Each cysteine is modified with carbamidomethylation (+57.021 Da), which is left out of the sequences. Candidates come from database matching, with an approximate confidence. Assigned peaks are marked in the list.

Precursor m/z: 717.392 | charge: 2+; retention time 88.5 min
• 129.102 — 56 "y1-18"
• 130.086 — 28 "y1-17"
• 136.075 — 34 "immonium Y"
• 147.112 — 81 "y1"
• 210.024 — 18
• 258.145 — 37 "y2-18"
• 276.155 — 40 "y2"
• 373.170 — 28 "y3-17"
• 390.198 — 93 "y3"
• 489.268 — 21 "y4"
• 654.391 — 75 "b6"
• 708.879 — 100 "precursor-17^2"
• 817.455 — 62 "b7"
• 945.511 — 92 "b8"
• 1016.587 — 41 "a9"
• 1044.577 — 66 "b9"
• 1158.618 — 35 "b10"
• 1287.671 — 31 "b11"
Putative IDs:
- RLAEIAYQVNEK | 99%
Calculated mass: 1432.7674 Da | Intensity explained: 98% | Protein: ATP-dependent protease ATPase subunit HslU (hslU, Q88D27) | Species: Pseudomonas putida | Observed mass: 1432.769 Da | Order not shown by the fragments: R1-A6

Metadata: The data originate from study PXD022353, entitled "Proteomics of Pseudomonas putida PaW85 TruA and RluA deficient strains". organism=Pseudomonas putida KT2440. Sample details: strain: PaW85 (KT2440 isogenic); material: whole cells; genotype: wild type; medium: M9 glucose + casamino acids; time: mid-log phase. Peptides were generated by digestion with trypsin. Instrument: LTQ Orbitrap XL.